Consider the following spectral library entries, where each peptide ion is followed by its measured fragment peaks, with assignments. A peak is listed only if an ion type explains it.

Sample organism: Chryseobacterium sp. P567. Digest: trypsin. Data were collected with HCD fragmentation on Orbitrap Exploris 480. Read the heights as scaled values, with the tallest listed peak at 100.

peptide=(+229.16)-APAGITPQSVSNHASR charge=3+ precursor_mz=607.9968
110.071 5 H immonium
175.119 7 y1
198.123 9 PQ-CO internal
226.118 31 PQ internal
230.170 9 intact tag
262.151 5 y2
273.212 7 a1
295.140 8 PQS-H2O internal
301.207 33 b1
313.150 10 PQS internal
333.188 8 y3
336.164 4 y6²⁺
469.297 11 b3
470.247 9 y4
484.239 5 y9-H2O²⁺
484.732 10 y9-NH3²⁺
526.318 100 b4
533.259 5 y10-NH3²⁺
541.770 23 y10²⁺
584.289 8 y5
611.407 30 a5
639.402 77 b5
671.321 38 y6
712.454 8 a6
722.438 9 b6-H2O
740.449 57 b6
770.389 21 y7
840.396 6 y8-NH3
857.420 65 y8
968.454 12 y9-NH3
985.479 24 y9
1064.521 4 y10-H2O
1065.508 8 y10-NH3
1082.532 67 y10
Confidence in the match: 99%